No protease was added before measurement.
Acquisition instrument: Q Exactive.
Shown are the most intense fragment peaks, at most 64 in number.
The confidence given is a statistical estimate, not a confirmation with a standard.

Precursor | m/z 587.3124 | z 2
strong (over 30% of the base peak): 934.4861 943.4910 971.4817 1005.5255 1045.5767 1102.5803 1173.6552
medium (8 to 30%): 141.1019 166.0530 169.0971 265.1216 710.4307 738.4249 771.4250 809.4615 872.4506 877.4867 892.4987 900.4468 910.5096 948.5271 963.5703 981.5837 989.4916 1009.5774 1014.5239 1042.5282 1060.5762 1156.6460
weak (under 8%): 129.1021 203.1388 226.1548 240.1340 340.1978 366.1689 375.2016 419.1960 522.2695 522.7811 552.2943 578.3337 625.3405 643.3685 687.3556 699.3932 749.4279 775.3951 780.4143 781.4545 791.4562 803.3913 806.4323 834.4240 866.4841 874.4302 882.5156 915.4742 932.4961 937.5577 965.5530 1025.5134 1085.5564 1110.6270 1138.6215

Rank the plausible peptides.
APAYQRFHAL
Chance of being right: 99%

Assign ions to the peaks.
141.1019: a2, 169.0971: b2, 203.1388: y2, 240.1340: b3, 340.1978: y3, 643.3685: y5, 687.3556: b6, 771.4250: y6, 806.4323: a7, 834.4240: b7, 934.4861: y7, 943.4910: a8, 971.4817: b8, 1005.5255: y8, 1014.5239: a9, 1042.5282: b9, 1085.5564: y9-NH3, 1102.5803: y9

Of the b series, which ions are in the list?
b2, b3, b6, b7, b8 and b9.

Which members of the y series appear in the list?
y2, y3, y5, y6, y7, y8 and y9.